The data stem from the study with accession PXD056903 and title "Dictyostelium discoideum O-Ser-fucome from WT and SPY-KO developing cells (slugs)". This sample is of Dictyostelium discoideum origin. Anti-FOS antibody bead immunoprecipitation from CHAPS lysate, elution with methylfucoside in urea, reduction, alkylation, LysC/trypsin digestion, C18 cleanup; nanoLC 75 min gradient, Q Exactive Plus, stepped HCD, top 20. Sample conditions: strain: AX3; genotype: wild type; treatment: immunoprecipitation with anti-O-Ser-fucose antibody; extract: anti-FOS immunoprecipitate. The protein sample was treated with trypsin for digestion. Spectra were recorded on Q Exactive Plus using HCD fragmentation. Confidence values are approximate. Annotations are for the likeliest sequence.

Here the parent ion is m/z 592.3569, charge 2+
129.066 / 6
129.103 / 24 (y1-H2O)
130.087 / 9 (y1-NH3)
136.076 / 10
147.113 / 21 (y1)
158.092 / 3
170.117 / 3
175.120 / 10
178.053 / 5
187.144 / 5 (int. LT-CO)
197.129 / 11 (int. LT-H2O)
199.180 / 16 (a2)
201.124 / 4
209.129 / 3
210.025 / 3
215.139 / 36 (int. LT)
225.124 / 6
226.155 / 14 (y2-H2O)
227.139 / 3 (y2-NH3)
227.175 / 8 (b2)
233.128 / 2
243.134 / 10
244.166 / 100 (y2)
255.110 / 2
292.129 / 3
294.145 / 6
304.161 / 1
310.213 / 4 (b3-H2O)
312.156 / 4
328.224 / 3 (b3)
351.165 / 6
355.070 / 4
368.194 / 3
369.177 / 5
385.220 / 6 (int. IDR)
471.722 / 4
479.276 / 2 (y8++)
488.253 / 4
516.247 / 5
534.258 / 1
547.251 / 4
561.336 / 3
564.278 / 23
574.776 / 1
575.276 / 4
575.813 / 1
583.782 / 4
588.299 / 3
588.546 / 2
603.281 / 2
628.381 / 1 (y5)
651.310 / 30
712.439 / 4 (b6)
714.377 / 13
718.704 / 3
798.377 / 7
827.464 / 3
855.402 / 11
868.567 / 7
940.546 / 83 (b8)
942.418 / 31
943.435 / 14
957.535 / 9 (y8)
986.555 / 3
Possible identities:
* LLTIDRLDPK: 0.99
Modifications: none; Chemical formula: C53H94N14O16; Theoretical neutral mass: 1182.6972 Da; Mass error: +1.7 ppm; Matched intensity: 56%; Bond coverage: 6 of 9; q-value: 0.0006; Protein: RCR-type E3 ubiquitin transferase (DDB_G0284853, Q54P29); Protein positions: 654-663; Precursor neutral mass: 1182.699 Da
Apparently also in the isolation window: EISGFSPYER (2+), giving y1 175.120, b2 243.134, y2 304.161, b5 534.258, y4 564.278, y5 651.310, y6 798.377, y7 855.402